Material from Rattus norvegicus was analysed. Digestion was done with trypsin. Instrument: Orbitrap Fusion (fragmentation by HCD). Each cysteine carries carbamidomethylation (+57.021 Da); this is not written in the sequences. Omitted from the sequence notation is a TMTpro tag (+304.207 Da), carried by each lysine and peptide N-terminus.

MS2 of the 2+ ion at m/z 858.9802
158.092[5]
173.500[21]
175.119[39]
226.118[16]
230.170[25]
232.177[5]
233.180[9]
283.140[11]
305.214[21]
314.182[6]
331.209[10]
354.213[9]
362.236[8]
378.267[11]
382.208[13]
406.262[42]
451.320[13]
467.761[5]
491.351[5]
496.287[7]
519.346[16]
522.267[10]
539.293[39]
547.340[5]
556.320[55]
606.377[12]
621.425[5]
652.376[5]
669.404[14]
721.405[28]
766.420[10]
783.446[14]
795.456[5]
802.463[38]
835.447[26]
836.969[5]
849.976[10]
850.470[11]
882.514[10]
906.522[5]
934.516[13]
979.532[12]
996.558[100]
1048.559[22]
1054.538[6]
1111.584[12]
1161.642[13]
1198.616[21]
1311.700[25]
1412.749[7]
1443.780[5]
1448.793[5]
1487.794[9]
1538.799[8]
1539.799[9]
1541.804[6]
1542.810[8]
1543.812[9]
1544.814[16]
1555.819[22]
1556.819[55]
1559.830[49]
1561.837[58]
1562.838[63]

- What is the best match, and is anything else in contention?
  TLSDNVNLPQGVR, probability 99%

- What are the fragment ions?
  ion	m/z
y1-NH3	158.092
y1	175.119
PQ internal	226.118
PQG internal	283.140
tag ion	305.214
y3-NH3	314.182
y3	331.209
a1	378.267
PQGV internal	382.208
b1	406.262
a2	491.351
b2	519.346
y5-NH3	539.293
y5	556.320
b3	606.377
y6-NH3	652.376
y6	669.404
b4	721.405
y7-NH3	766.420
y7	783.446
b5	835.447
parent-H2O(2+)	849.976
parent-NH3(2+)	850.470
y8	882.514
a6	906.522
b6	934.516
y9-NH3	979.532
y9	996.558
b7	1048.559
y10	1111.584
b8	1161.642
y11	1198.616
y12	1311.700
b11	1443.780

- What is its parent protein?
  RCG50095 (rCG_50095, A6JVF0), residues 94 to 106; number of other genes with the same peptide: 1.

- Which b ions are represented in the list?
  b1, b2, b3, b4, b5, b6, b7, b8 and b11.

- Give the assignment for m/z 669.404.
  m/z 669.404 is labelled y6, which refers to the last 6 residues (LPQGVR), charge 1+.

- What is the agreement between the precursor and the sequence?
  The theoretical value, m/z 858.9818, yields a relative error of -1.9 ppm.